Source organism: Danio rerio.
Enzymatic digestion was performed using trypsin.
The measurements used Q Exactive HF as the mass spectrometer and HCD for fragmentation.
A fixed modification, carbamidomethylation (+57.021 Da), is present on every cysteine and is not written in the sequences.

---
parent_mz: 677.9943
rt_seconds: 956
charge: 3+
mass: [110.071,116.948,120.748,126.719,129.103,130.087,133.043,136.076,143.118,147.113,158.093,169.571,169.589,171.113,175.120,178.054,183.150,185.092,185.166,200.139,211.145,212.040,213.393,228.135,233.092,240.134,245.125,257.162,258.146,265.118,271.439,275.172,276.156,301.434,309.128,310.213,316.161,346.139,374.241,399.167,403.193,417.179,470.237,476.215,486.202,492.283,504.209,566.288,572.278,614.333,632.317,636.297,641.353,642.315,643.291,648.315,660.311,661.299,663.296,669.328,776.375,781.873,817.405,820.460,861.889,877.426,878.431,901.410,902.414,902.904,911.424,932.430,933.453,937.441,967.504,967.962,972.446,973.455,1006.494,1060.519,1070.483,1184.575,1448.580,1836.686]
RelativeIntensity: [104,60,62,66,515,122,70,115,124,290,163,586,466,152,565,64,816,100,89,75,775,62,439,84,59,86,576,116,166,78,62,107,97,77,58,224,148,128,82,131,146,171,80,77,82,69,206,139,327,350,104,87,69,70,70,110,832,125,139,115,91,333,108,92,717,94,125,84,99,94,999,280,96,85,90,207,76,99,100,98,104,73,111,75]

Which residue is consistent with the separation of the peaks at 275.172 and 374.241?
The distance between the peaks is 99.069, which fits the residue mass of valine (V), 99.068.

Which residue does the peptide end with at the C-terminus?
Lysine, written K.

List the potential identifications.
PLVCGGTSEAKDANEEVQK (prob. 99%)

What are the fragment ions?
y(1)-H2O+	129.10
y(1)-NH3+	130.09
imm C(cam)	133.04
y(1)+	147.11
a(2)+	183.15
b(2)+	211.15
y(2)-H2O+	257.16
y(2)-NH3+	258.15
y(2)+	275.17
b(3)+	310.21
y(3)+	374.24
y(10)++	566.29
y(15)++	781.87
y(7)+	817.41
y(16)++	861.89
b(9)+	901.41
y(17)-H2O++	902.41
y(17)-NH3++	902.90
y(17)++	911.42
y(8)+	932.43
y(18)++	967.96
b(10)+	972.45
y(9)+	1060.52

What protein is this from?
Cystatin-B (cst14a.2, A7MCL7), residues 2 to 20.

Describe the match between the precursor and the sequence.
The error is +1.6 ppm, given a calculated m/z of 677.9932.